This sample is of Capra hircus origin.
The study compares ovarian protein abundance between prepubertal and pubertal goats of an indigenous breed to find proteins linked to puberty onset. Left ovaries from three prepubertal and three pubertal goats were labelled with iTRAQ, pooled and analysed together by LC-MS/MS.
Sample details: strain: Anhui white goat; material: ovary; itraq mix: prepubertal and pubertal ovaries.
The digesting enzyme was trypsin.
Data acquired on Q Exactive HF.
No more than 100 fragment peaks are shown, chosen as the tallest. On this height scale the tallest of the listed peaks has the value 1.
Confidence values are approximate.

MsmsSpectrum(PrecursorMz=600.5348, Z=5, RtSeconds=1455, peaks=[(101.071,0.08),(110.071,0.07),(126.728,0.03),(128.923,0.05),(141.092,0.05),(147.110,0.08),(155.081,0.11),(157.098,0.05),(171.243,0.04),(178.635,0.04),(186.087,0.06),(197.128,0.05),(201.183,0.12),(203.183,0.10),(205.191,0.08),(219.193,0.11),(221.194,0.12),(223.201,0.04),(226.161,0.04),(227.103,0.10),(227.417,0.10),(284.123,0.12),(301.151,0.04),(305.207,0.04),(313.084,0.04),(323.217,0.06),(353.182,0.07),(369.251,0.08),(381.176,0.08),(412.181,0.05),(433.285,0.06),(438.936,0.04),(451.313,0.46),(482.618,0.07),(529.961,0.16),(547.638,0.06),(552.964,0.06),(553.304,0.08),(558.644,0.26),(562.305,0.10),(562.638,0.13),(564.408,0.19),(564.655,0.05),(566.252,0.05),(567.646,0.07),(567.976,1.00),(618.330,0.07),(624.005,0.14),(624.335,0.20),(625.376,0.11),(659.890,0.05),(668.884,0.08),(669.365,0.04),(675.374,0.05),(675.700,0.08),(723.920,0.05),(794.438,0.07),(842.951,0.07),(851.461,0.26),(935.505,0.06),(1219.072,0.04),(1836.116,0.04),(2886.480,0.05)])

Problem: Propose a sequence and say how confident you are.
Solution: [iTRAQ8plex]-K[iTRAQ8plex]QQQQSHNNPAPGPEGQLK[iTRAQ8plex]
Est. probability: 0.99
Lower-ranked matches: none found

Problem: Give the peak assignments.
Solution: imm(Q) (101.071) | imm(H) (110.071) | internal PG (155.081) | internal GQ (186.087) | y1++ (226.161) | internal GPE (284.123) | internal PGPE (381.176) | internal PEGQ (412.181) | b2++ (433.285) | y1 (451.313) | b8+++ (529.961) | internal PGPEGQ (566.252) | b9+++ (567.976) | b11+++ (624.005) | b11+++ 13C (624.335) | b5++ (625.376) | b6-H2O++ (659.890) | b6++ (668.884) | b8++ (794.438) | b9-NH3++ (842.951) | b9++ (851.461) | b11++ (935.505)